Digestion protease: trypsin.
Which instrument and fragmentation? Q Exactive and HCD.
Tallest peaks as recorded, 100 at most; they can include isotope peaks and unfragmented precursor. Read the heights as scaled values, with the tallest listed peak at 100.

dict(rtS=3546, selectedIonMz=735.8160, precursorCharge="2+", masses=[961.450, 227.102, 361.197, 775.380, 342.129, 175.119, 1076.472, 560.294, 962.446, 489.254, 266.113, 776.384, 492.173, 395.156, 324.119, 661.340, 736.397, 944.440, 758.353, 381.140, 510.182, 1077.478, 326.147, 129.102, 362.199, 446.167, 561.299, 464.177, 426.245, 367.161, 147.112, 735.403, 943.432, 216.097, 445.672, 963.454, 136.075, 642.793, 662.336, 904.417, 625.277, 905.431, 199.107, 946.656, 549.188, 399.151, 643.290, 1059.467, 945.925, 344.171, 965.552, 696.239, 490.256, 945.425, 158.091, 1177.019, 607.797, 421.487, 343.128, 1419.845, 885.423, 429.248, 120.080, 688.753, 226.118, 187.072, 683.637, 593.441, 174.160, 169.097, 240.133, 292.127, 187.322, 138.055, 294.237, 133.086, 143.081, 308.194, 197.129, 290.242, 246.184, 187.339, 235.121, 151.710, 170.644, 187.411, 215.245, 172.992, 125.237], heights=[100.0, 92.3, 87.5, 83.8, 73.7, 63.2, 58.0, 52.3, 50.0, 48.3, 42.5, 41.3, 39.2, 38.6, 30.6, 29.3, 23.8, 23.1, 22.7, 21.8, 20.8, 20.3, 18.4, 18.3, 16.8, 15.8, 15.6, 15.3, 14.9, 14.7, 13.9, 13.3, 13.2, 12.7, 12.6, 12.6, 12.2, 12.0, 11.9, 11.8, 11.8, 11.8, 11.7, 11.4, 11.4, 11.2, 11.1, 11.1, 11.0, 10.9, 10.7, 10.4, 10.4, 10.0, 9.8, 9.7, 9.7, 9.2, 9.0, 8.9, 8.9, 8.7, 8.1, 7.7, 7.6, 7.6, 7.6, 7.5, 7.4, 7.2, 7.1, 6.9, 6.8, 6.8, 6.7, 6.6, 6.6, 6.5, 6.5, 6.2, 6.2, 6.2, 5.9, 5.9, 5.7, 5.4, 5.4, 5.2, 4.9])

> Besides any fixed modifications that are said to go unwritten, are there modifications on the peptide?
Yes, namely cyclisation to pyroglutamate on the N-terminus.

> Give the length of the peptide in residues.
Its length is 13 residues.

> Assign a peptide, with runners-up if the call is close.
1. (-17.03)-QGPEDGENTAQWR 0.99

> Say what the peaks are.
y1 175.119, y2 361.197, y3 489.254, y4 560.294, y5 661.340, y6 775.380, y7 904.417, y8 961.450, y9 1076.472, b3 266.113, b4 395.156, b5 510.182, b7 696.239, y1-NH3 158.091, y2-NH3 344.171, y6-NH3 758.353, y8-H2O 943.432, b5-H2O 492.173, b6-H2O 549.188, a4 367.161, GE internal 187.072, PE-CO internal 199.107, NT internal 216.097, PE internal 227.102, PED-H2O internal 324.119, PED internal 342.129, GPED internal 399.151, y2 isotope 362.199, y3 isotope 490.256, y4 isotope 561.299, y6 isotope 776.384, y8 isotope 962.446, y8 2nd isotope 963.454, y9 isotope 1077.478

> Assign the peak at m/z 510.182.
m/z 510.182 is assigned as b5, that is, the first 5 residues (QGPED), charge 1+.